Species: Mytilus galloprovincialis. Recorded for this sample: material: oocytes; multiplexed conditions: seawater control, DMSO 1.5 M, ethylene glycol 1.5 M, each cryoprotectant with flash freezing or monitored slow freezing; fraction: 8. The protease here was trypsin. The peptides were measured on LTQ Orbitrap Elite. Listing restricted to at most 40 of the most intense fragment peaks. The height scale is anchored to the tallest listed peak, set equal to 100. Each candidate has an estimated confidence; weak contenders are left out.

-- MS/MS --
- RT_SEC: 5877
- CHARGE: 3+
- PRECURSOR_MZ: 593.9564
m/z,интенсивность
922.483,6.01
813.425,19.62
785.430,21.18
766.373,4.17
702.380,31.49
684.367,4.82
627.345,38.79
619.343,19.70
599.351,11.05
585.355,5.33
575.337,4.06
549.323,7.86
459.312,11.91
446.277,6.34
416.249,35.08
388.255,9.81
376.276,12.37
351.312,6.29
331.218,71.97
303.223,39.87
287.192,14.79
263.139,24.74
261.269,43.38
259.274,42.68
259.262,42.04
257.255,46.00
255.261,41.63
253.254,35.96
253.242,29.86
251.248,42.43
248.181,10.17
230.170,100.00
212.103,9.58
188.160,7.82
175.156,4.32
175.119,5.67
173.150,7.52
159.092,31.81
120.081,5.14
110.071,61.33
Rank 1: [+229.1629]-WPNWHM[+15.9949]C[+57.0215]M[+15.9949]K[+229.1629] [fairly confident]
Modified residues: a TMT 6/10/11-plex tag on the N-terminus, oxidation on M6, carbamidomethylation on C7, oxidation on M8 and a TMT 6/10/11-plex tag on K9; Calculated monoisotopic mass: 1778.8461 Da; Precursor mass error: +0.7 ppm; Backbone bonds with an ion: 4 of 8; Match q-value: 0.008; Protein: Uncharacterized protein (MGAL_10B015329, A0A8B6FEK6); Measured neutral mass: 1778.847 Da
Annotation:
imm H: 110.071
imm W: 159.092
intact tag: 230.170
y(1): 376.276
a(1): 388.255
b(1): 416.249
y(2)-CH4SO: 459.312
a(3): 599.351
y(3)-CH4SO: 619.343
b(3): 627.345
a(4): 785.430
b(4): 813.425